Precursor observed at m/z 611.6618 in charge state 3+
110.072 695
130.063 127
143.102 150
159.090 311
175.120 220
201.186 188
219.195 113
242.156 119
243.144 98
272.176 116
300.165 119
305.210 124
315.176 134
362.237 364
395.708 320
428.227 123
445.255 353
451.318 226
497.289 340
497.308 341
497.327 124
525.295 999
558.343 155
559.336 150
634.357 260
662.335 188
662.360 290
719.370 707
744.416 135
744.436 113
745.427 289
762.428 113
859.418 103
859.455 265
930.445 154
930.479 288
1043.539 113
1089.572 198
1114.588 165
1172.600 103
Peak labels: {"immonium H": 110.072, "immonium W": 159.090, "y1+": 175.120, "y3-NH3+": 300.165, "b1+": 362.237, "b5++": 395.708, "y5-NH3+": 428.227, "y5+": 445.255, "a2+": 497.308, "b2+": 525.295, "y6+": 558.343, "a3+": 634.357, "b3+": 662.360, "b4+": 719.370, "y7+": 744.416, "y8+": 859.455, "y9+": 930.479, "b8+": 1089.572, "y11+": 1114.588}
Suggested sequence: (itraq8)-GYHGALADWLGAAAR
Reliability: confident
Alternative assignments: -
PTMs: an iTRAQ 8-plex tag on the N-terminus | Calculated mass: 1831.9636 Da | Mass error: -0.0 ppm | Explained intensity: 66% | Bond coverage: 11 of 14 | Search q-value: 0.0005 | From protein: Exocyst complex component 3 like 2 (EXOC3L2, A0ABI7XY31) | Location: 351-365 | Species: Felis catus | Residues whose order the peaks leave open: G11-A14

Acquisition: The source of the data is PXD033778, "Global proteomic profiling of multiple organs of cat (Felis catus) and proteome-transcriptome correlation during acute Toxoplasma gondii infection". The sample comes from Felis catus. The sample: time: 7 days post-infection. Protein digestion was performed with trypsin. For these measurements the instrument was TripleTOF 5600.